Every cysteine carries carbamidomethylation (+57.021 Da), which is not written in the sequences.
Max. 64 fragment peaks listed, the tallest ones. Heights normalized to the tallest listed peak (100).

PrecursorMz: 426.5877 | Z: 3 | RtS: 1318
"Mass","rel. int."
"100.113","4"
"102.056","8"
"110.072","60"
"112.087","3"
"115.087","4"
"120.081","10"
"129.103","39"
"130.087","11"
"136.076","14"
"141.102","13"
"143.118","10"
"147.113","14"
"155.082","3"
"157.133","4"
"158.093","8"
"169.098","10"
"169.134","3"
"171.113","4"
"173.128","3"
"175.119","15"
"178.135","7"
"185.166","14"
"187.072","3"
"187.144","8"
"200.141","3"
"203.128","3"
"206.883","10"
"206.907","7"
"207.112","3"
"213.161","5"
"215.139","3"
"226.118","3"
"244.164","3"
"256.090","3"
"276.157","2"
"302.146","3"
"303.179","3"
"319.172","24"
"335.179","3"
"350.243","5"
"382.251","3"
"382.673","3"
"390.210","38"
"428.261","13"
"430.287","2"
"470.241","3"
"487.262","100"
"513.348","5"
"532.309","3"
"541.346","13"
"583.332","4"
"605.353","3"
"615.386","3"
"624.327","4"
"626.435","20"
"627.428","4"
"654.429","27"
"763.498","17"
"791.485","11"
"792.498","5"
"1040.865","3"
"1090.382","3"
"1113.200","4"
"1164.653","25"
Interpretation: ITGRLIHPASGR
Confidence: 99%
Chemical formula: C55H96N20O15
Calculated mass: 1276.7364 Da
Precursor mass error: +3.8 ppm
Intensity explained: 64%
Backbone bonds with an ion: 9 of 11
Protein match: Adenylate kinase (ADK1, P07170)
Species: Saccharomyces cerevisiae
Ions assigned: imm H at 110.072; imm R-NH3 at 112.087; PA-CO internal at 141.102; y1-NH3 at 158.093; PA internal at 169.098; y1 at 175.119; a2 at 187.144; b2 at 215.139; a3 at 244.164; y3-NH3 at 302.146; y3 at 319.172; y4 at 390.210; b4 at 428.261; y5-NH3 at 470.241; y5 at 487.262; a5 at 513.348; y10^2+ at 532.309; b5 at 541.346; y6 at 624.327; a6 at 626.435; b6 at 654.429; a7 at 763.498; b7 at 791.485; y11 at 1164.653

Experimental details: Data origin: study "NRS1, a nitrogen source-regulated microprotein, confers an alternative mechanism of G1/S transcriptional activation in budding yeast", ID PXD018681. The sample material stems from Saccharomyces cerevisiae. Conditions of this sample: strain: S288C (BY4741); material: cells; extract: anti-MYC immunoprecipitate. Peptides were generated by digestion with trypsin. Mass spectrometer used: Q Exactive HF.